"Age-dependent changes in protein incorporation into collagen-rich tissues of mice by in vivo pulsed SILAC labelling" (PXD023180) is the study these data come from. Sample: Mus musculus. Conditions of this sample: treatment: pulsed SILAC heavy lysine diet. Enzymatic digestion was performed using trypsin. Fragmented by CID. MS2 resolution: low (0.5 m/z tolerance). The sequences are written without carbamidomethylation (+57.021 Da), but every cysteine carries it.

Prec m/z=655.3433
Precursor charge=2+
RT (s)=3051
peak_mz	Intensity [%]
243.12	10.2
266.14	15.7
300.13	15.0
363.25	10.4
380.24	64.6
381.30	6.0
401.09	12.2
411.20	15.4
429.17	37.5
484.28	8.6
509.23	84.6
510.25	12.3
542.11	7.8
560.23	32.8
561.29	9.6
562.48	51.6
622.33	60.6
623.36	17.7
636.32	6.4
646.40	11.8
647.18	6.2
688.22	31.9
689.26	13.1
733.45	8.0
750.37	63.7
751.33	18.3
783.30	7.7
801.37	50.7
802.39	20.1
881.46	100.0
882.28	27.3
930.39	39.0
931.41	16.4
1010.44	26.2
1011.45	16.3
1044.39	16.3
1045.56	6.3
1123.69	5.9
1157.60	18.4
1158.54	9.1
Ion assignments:
y2 +LK[+6.0201]	266.14
y3 +N	380.24
y4 +E	509.23
y5 +I	622.33
y6 +Q	750.37
y7 +M	881.46
y8 +E	1010.44
y9 +L	1123.69
y9++	562.48
b3 +ADL	300.13
b4 +E	429.17
b5 +M	560.23
b6 +Q	688.22
b7 +I	801.37
b8 +E	930.39
b9 +N	1044.39
b10 +L	1157.60
y3-NH3	363.25
y6-NH3	733.45
b4-H2O	411.20
b5-H2O	542.11
b7-H2O	783.30
a4	401.09
precursor-H2O++	646.40
y3 isotope	381.30
y4 isotope	510.25
b5 isotope	561.29
y5 isotope	623.36
b6 isotope	689.26
y6 isotope	751.33
b7 isotope	802.39
y7 isotope	882.28
b8 isotope	931.41
y8 isotope	1011.45
b9 isotope	1045.56
b10 isotope	1158.54
Best match: ADLEMQIENLK[+6.0201], very strong, 99%
Mods: a heavy SILAC label on K11 | Precursor error: +2.3 ppm | Matched intensity: 97%